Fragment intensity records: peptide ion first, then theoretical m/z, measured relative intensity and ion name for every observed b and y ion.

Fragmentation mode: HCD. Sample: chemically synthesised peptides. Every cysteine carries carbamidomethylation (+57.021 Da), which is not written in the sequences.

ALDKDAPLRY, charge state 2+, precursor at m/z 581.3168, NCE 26
182.081 2 y1
185.128 17 b2
300.155 10 b3
338.182 4 y2
428.250 7 b4
431.743 37 y7²⁺
489.256 75 y8²⁺
490.780 18 b9²⁺
543.277 29 b5
545.798 25 y9²⁺
548.319 46 y4
614.314 19 b6
619.356 67 y5
734.383 100 y6
824.451 2 b8
862.478 23 y7
977.505 47 y8

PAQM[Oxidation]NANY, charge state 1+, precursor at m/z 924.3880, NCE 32
169.097 17 b2
296.124 16 y2
297.156 100 b3
444.191 43 b4
558.234 39 b5
629.271 42 b6
743.314 17 b7

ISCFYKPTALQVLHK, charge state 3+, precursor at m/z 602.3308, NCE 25
147.113 6 y1
201.123 26 b2
284.172 7 y2
361.154 5 b3
369.237 4 y6²⁺
397.256 6 y3
496.324 8 y4
503.806 10 y9²⁺
508.222 2 b4
534.763 2 b9²⁺
567.853 9 y10²⁺
591.305 1 b10²⁺
624.383 13 y5
649.385 13 y11²⁺
655.334 2 b11²⁺
671.286 4 b5
722.919 34 y12²⁺
737.467 6 y6
799.381 2 b6
802.935 74 y13²⁺
808.504 4 y7
829.940 5 b14²⁺
846.451 100 y14²⁺
909.552 2 y8
1006.604 17 y9
1068.518 6 b9
1134.699 2 y10
1181.602 2 b10
1408.729 1 b12

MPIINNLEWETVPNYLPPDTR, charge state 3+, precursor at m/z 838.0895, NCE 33
175.119 20 y1
276.167 41 y2
293.153 4 y5²⁺
342.185 7 b3
488.246 14 y4
488.248 14 y8²⁺
585.299 69 y5
586.309 10 y10²⁺
698.383 9 y6
796.439 4 b7
861.446 11 y7
925.481 25 b8
975.489 12 y8
1072.542 100 y9
1111.560 6 b9
1240.603 4 b10

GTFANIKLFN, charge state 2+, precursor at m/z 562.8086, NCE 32
133.061 100 y1
159.076 28 b2
280.129 32 y2
306.145 22 b3
377.182 15 b4
393.213 9 y3
491.225 13 b5
521.308 84 y4
604.309 15 b6
634.392 42 y5
732.404 14 b7
748.435 75 y6
819.472 72 y7
845.488 38 b8
966.541 19 y8

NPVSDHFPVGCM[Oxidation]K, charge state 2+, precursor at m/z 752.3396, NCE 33
147.113 18 y1
212.103 48 b2
294.148 100 y2
311.171 71 b3
398.203 12 b4
399.182 11 b7²⁺
427.699 11 y7²⁺
511.200 13 y4
513.230 12 b5
650.289 48 b6
707.321 48 y6
797.358 69 b7
854.390 69 y7
993.479 23 b9
1050.500 16 b10

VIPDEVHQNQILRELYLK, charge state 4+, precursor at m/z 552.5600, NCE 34
147.113 35 y1
213.160 27 b2
260.197 19 y2
310.213 3 b3
333.197 5 y5²⁺
423.260 5 y3
518.963 8 y12³⁺
524.332 2 y8²⁺
551.986 5 y13³⁺
595.660 2 b15³⁺
633.343 21 y15³⁺
645.382 12 y10²⁺
665.693 100 y16³⁺
709.412 19 y11²⁺
771.923 5 b13²⁺
777.941 41 y12²⁺
821.488 3 y6
827.475 19 y13²⁺
891.997 10 y14²⁺
892.986 3 b15²⁺
949.510 20 y15²⁺
974.518 2 b16²⁺
1289.758 4 y10
1417.816 3 y11
1554.875 2 y12

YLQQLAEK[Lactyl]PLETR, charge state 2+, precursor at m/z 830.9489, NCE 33
175.119 14 y1
276.167 24 y2
277.155 16 b2
405.209 23 y3
405.213 23 b3
408.235 1 y6²⁺
472.756 1 y7²⁺
508.275 1 y8²⁺
518.293 4 y4
533.272 9 b4
615.346 65 y5
646.356 4 b5
717.393 1 b6
815.462 39 y6
846.436 1 b7
944.505 45 y7
1015.542 100 y8
1046.552 2 b8
1128.626 57 y9
1256.684 39 y10
1256.688 39 b10
1384.743 12 y11
1385.731 7 b11
1497.827 1 y12

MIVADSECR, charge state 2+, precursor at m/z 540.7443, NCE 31
175.119 3 y1
245.132 40 b2
335.150 9 y2
344.200 6 b3
418.682 1 y7²⁺
464.192 2 y3
551.224 27 y4
666.251 27 y5
737.288 58 y6
836.357 100 y7
949.441 9 y8

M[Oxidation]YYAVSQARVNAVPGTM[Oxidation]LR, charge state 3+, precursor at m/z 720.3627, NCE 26
175.119 3 y1
311.106 28 b2
345.684 15 y6²⁺
395.218 1 y7²⁺
474.169 31 b3
545.206 11 b4
593.290 3 b10²⁺
615.343 5 y11²⁺
644.275 7 b5
650.311 6 b11²⁺
650.861 10 y12²⁺
685.830 20 b12²⁺
690.360 48 y6
714.891 7 y13²⁺
735.364 6 b13²⁺
758.407 62 y14²⁺
789.429 2 y7
807.941 49 y15²⁺
843.459 89 y16²⁺
859.365 1 b7
924.991 100 y17²⁺
974.509 3 y9
1006.523 12 y18²⁺
1370.652 2 b12
1469.721 3 b13

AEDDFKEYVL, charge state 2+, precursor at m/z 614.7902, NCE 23
132.102 49 y1
201.087 40 b2
231.170 22 y2
316.114 8 b3
394.234 1 y3
431.141 7 b4
499.709 21 b8²⁺
523.276 1 y4
549.243 18 b9²⁺
578.209 15 b5
579.272 1 y9²⁺
651.371 9 y5
706.304 3 b6
835.347 16 b7
913.467 10 y7
998.410 100 b8
1028.494 58 y8
1097.479 86 b9
1157.536 1 y9